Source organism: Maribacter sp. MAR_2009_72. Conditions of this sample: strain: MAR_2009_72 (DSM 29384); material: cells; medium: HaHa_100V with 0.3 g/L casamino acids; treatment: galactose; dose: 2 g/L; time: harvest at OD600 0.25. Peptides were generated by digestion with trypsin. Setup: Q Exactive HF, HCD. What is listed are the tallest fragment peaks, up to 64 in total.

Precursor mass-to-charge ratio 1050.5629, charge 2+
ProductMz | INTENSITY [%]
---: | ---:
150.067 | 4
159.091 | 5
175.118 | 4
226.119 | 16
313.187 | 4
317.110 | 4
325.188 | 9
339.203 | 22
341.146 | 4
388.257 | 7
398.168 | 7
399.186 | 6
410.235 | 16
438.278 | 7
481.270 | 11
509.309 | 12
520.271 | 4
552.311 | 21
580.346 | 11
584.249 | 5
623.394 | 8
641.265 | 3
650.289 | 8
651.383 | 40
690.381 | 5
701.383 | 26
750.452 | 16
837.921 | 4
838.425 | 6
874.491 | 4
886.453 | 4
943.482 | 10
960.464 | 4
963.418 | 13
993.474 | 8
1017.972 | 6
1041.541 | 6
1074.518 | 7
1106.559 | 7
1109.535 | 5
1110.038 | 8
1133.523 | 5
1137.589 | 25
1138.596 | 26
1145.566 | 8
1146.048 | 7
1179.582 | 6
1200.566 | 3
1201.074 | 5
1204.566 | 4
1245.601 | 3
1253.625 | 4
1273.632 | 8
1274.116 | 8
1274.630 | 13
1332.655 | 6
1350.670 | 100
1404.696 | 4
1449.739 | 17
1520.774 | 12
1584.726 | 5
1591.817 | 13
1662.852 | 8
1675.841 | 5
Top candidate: VPQLAAAVPFYGGQPTDGIAK (near certain, 99%)
Molecular formula: C97H150N24O28; Theoretical neutral mass: 2099.1051 Da; Precursor error: +2.9 ppm; Backbone bonds with an ion: 11 of 20; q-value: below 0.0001; Precursor neutral mass: 2099.111 Da; Order not shown by the fragments: V1-Q3, G12-Q14, P15-D17, G18-K21
Fragment assignments: y13+ 1350.670; b7+ 651.383; y7+ 701.383; int PQL 339.203; int PQLAAA 552.311; y14+ 1449.739; b8+ 750.452; int PQ 226.119; y16+ 1591.817; y15+ 1520.774; b5+ 509.309; b6+ 580.346; y10+ 943.482; b3+ 325.188; y17+ 1662.852; y4+ 388.257; y11+ 1106.559; y13-H2O+ 1332.655; y12+ 1253.625; int QLA 313.187